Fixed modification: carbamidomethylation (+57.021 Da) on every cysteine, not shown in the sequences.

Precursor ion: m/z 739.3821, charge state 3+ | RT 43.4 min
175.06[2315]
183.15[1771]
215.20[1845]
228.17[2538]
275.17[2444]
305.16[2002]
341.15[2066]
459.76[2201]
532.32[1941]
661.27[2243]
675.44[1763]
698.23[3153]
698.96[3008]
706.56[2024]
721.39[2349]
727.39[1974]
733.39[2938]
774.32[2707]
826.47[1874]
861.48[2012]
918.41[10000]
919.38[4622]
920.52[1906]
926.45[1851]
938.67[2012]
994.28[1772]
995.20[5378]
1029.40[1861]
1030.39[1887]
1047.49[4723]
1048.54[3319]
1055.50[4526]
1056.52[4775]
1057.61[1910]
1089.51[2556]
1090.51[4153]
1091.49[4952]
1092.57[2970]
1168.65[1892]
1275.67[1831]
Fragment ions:
275.17  y2 +KK
532.32  y4 +QE
661.27  y5 +E
774.32  y6 +L
861.48  y7 +S
918.41  y8 +G
459.76  y8^2
1047.49  y9 +E
1275.67  y11 +DL
938.67  y16^2
995.20  y17^2 +L
706.56  y18^3 +K
228.17  b2 +VK
341.15  b3 +L
727.39  b6 +EQQ(+0.98)
826.47  b7 +V
1056.52  b9 +DD
733.39  precursor-H2O^3
919.38  y8+i
1048.54  y9+i
1057.61  b9+i
Likeliest peptide: VKLEQQ(+0.98)VDDLEGSLEQEKK - possible or VKLEQ(+0.98)QVDDLEGSLEQEKK - possible

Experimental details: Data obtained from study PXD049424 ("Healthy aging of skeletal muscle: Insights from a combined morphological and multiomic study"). Taxonomy: Homo sapiens. Experimental condition: material: skeletal muscle biopsy; clinical group: healthy (no neuromuscular disorder); extract: whole tissue protein lysate, tryptic digest. For digestion, trypsin was used. MS2 spectra: HCD, acquired on Orbitrap Fusion Lumos. Expect fragment mass errors of up to 0.5 m/z.